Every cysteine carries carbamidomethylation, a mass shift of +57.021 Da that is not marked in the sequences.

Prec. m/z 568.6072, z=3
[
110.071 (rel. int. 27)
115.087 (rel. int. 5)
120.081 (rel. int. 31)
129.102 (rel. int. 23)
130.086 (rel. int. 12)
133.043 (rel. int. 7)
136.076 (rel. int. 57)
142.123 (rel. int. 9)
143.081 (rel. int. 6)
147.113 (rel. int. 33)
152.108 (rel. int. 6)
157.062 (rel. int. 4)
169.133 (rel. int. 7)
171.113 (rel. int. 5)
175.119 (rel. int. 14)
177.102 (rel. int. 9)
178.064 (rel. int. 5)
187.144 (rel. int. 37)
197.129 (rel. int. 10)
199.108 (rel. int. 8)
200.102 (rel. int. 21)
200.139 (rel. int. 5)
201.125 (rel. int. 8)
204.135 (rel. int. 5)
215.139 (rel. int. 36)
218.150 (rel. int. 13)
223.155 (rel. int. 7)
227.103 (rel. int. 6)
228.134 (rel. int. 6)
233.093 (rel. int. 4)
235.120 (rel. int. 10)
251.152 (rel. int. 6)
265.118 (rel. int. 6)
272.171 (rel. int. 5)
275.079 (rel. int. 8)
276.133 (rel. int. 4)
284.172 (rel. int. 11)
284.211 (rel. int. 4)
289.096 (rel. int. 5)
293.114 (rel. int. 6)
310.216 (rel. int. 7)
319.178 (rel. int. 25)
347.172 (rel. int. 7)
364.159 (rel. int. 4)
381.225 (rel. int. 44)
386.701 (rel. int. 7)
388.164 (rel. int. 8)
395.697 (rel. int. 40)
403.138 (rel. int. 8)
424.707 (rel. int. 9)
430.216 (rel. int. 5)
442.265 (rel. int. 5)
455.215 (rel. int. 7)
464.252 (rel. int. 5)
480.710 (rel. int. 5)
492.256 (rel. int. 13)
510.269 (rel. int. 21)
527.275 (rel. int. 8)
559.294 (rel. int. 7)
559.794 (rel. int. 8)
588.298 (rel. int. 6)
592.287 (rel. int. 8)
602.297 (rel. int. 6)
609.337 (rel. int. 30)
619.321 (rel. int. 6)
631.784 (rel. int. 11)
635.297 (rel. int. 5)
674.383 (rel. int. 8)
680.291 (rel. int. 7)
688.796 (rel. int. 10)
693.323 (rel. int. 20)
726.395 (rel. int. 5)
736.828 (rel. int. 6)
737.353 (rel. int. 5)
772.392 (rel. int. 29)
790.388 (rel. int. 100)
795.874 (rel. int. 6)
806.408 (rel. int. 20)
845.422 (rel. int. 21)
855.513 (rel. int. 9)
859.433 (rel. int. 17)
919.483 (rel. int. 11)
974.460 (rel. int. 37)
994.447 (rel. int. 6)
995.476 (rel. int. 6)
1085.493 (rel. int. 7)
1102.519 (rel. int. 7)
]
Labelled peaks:
147.113,y1 +K
284.172,y2 +H
381.225,y3 +P
510.269,y4 +E
609.337,y5 +V
772.392,y6 +Y
386.701,y6(2+)
859.433,y7 +S
430.216,y7(2+)
974.460,y8 +N[+0.9840]
1102.519,y9 +Q
631.784,y10(2+) +C
688.796,y11(2+) +N
795.874,y13(2+) +TL
215.139,b2 +LT
442.265,b4 +LN
602.297,b5 +C
129.102,y1-18
130.086,y1-17
492.256,y4-18
1085.493,y9-17
680.291,y11-17(2+)
736.828,y12-17(2+)
197.129,b2-18
310.216,b3-18
187.144,a2
199.108,internal EP-28
200.139,internal LN-28
227.103,internal EP
228.134,internal LN
235.120,internal PH
275.079,internal NC
289.096,internal CQ
388.164,internal LNC
403.138,internal NCQ
110.071,H immonium
133.043,C(cam) immonium
136.076,Y immonium
Peptide matches:
1) LTLNCQN[+0.9840]SYVEPHK | firm, 99%
Molecular formula: C73H114N20O25S | Calculated monoisotopic mass: 1702.7985 Da | Precursor mass error: +0.8 ppm | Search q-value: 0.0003 | Residues the ladder does not order: none

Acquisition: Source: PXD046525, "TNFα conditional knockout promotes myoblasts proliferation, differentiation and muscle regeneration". The sample analysed here came from Mus musculus. Recorded for this sample: material: primary myoblasts; genotype: floxed control (Tnf flox); time: 2 days differentiation; extract: cytoplasmic protein fraction. Digestion of the proteins employed trypsin. Spectra were acquired by HCD fragmentation; the instrument was Orbitrap Exploris 480.